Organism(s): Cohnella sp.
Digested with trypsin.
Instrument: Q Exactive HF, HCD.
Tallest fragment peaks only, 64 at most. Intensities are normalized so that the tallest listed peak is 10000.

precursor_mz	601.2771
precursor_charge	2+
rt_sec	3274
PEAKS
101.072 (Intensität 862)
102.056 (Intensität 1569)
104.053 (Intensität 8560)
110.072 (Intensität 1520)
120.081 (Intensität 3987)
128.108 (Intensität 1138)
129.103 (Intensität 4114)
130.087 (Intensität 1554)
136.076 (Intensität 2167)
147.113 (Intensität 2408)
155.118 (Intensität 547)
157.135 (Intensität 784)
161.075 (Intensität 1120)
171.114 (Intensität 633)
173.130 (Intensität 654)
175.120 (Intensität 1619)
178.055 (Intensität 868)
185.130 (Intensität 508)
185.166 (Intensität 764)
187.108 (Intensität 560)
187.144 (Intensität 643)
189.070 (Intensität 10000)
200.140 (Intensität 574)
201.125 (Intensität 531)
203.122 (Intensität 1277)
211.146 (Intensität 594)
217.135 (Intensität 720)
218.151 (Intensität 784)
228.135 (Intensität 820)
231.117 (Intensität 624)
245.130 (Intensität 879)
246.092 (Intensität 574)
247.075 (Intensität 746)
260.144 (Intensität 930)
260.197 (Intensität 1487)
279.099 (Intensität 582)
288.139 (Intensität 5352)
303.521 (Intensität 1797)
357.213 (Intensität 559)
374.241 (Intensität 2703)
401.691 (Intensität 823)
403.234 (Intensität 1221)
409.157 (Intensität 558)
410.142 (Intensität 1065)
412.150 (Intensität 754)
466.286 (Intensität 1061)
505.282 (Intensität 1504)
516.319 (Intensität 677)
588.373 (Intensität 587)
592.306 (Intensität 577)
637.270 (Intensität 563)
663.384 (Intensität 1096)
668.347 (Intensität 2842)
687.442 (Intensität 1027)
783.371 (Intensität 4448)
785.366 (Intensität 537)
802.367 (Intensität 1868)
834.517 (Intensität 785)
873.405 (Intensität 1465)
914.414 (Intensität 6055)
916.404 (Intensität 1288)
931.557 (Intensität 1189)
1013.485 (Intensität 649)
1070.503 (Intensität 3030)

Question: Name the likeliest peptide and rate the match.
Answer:
  MGVMDYMNLK	99%

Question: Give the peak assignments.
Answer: 189.070 = b_2 | 104.053 = immonium M | 914.414 = y_7 | 288.139 = b_3 | 783.371 = y_6 | 129.103 = y_1-H2O | 1070.503 = y_9 | 668.347 = y_5 | 374.241 = y_3 | 147.113 = y_1 | 136.076 = immonium Y | 130.087 = y_1-NH3 | 505.282 = y_4 | 260.197 = y_2 | 203.122 = internal-VM-CO | 161.075 = a_2 | 410.142 = internal-MDY | 260.144 = a_3 | 228.135 = internal-NL | 247.075 = internal-MD | 1013.485 = y_8 | 231.117 = internal-VM | 279.099 = internal-DY | 200.140 = internal-NL-CO | 246.092 = internal-MN | 357.213 = y_3-NH3 | 409.157 = internal-YMN

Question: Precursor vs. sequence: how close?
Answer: The calculated m/z comes out at 601.2743, for an error of +4.6 ppm.

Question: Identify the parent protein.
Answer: Flotillin-like protein FloA (floA, A0ABT6TIG2, Cohnella hashimotonis), residues 300 to 309.

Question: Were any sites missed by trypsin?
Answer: Missed cleavages: none.